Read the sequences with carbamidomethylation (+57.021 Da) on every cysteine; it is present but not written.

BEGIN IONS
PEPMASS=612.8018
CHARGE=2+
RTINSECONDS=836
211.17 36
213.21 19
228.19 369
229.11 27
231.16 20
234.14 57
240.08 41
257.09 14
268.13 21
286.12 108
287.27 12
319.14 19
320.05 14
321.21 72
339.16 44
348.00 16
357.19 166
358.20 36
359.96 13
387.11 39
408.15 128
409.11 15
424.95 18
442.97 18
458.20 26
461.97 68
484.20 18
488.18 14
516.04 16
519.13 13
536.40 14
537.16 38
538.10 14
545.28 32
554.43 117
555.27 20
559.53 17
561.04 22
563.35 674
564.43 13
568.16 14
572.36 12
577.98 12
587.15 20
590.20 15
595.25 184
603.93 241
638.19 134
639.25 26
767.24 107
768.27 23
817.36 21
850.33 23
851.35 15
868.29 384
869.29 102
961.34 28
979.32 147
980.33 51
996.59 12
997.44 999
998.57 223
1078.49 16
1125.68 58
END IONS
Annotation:
234.14	y2
321.21	y3
408.15	y4
537.16	y5
638.19	y6
767.24	y7
868.29	y8
997.44	y9
1125.68	y10
563.35	y10²⁺
228.19	b2
357.19	b3
458.20	b4
817.36	b7
850.33	y8-H2O
979.32	y9-H2O
554.43	y10-H2O²⁺
211.17	b2-NH3
339.16	b3-H2O
603.93	precursor-H2O²⁺
358.20	b3 M+1
409.11	y4 M+1
538.10	y5 M+1
639.25	y6 M+1
768.27	y7 M+1
869.29	y8 M+1
998.57	y9 M+1
Assignment: VKETETESSSK
Probability: 0.99
Could also be: -
Formula: C49H85N13O23 | Error: +0.8 ppm | Explained intensity: 81% | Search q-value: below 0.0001 | Species: Bacillus subtilis

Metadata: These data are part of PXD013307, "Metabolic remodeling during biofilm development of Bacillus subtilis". The biological source of the sample is Bacillus subtilis subsp. subtilis NCIB 3610 = ATCC 6051 = DSM 10. Sample conditions: strain: NCIB 3610; material: pellicle biofilm cells; time: 28 h. Proteolysis: trypsin. Fragmentation mode: HCD. Fragment m/z values are accurate only to about 0.5.